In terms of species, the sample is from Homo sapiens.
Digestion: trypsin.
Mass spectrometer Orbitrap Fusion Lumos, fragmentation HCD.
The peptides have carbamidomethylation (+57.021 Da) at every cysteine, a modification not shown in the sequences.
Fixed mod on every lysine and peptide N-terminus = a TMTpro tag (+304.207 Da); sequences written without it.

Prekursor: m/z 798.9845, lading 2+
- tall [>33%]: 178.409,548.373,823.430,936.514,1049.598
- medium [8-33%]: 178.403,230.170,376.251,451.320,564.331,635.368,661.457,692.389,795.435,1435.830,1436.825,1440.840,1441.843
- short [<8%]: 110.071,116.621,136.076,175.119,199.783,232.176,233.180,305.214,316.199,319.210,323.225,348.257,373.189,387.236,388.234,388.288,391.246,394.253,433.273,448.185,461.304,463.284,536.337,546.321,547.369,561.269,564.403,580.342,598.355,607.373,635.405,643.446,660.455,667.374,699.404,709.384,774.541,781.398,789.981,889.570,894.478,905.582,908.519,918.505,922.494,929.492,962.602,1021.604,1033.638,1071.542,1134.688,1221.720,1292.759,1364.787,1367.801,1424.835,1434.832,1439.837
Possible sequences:
1. ASTAGMILPK - 0.99
PTMs: only the fixed ones; Chemical formula: C59[13C]14H127N13[15N]4O19S; Precursor error: -1.3 ppm; Source protein: Motor neuron and pancreas homeobox protein 1 (MNX1, P50219); Residues: 216-225; Precursor neutral mass: 1595.954 Da; Residues the ladder does not order: none
Fragment annotation: 305.214: tag ion; 348.257: a1; 373.189: internal AGMI; 376.251: b1; 451.320: y1; 463.284: b2; 536.337: a3; 546.321: b3-H2O; 548.373: y2; 564.331: b3; 607.373: a4; 635.368: b4; 643.446: y3-H2O; 661.457: y3; 692.389: b5; 774.541: y4; 789.981: precursor-H2O++; 795.435: a6; 823.430: b6; 905.582: y5; 908.519: a7; 918.505: b7-H2O; 936.514: b7; 962.602: y6; 1021.604: a8; 1033.638: y7; 1049.598: b8; 1134.688: y8; 1221.720: y9